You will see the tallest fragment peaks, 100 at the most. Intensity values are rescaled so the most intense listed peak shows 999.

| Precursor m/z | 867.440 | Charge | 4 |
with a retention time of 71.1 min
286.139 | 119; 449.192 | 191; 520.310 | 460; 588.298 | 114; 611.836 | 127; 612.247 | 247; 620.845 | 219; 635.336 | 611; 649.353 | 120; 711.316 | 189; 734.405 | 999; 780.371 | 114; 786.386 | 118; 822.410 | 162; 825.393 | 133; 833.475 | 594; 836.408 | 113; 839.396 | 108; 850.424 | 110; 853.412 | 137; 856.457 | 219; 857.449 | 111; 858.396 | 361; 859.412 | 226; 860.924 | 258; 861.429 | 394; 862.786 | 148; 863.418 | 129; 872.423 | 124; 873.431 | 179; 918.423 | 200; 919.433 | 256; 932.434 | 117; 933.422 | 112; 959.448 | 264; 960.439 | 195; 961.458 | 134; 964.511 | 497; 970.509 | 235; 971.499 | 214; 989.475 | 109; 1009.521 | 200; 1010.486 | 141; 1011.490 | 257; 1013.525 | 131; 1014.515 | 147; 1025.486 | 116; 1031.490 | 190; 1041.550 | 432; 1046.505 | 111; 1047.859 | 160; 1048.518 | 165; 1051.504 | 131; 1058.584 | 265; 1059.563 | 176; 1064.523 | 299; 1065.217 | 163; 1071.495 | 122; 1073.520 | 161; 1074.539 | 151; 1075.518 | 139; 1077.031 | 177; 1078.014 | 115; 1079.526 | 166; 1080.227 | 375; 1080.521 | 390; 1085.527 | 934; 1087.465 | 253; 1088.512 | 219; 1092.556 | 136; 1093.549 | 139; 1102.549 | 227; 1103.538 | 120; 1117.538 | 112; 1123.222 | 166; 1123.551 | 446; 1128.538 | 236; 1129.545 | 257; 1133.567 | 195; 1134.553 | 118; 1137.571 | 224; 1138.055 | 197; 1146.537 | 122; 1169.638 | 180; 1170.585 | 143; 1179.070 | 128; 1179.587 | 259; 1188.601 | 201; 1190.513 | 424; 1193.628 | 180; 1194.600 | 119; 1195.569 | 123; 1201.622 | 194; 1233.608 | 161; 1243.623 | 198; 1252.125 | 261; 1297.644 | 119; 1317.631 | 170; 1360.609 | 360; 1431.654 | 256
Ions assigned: y5 at 520.310, y6 at 635.336, y7 at 734.405, y8 at 833.475, y9 at 964.511, y10 at 1092.556, y11 at 1193.628, y16²⁺ at 860.924, y19²⁺ at 1011.490, y20²⁺ at 1077.031, y21²⁺ at 1133.567, y23²⁺ at 1233.608, y24²⁺ at 1297.644, y30³⁺ at 1085.527, y31³⁺ at 1123.222, b8 at 873.431, b11 at 1201.622, b19²⁺ at 1051.504, b21²⁺ at 1137.571, b23²⁺ at 1252.125, b24²⁺ at 1317.631, y11-H2O²⁺ at 588.298, b12-NH3²⁺ at 649.353, b20-NH3²⁺ at 1093.549, b22-H2O²⁺ at 1179.070, b22-NH3²⁺ at 1179.587, b23-NH3²⁺ at 1243.623, y16²⁺ M+1 at 861.429, y31³⁺ M+1 at 1123.551
Top candidate: VINDNFGIKEALMTTVHAM[+15.9949]TATQMVVDGTSKK [strong, 95%]
Modified residues: oxidation on M19; Backbone bonds with an ion: 16 of 31; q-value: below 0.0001; From protein: Glyceraldehyde-3-phosphate dehydrogenase (GAP, D7FSU9); Protein positions: 205-236; Protein's organism: Ectocarpus siliculosus

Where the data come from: The sample material stems from Ectocarpus siliculosus. The sample: strain: Ec32; material: histones from isolated nuclei; extract: acid-extracted histones, SDS-PAGE gel band, protease digest. Enzymatic digestion was performed using trypsin. Which instrument and fragmentation? Q Exactive HF-X and HCD.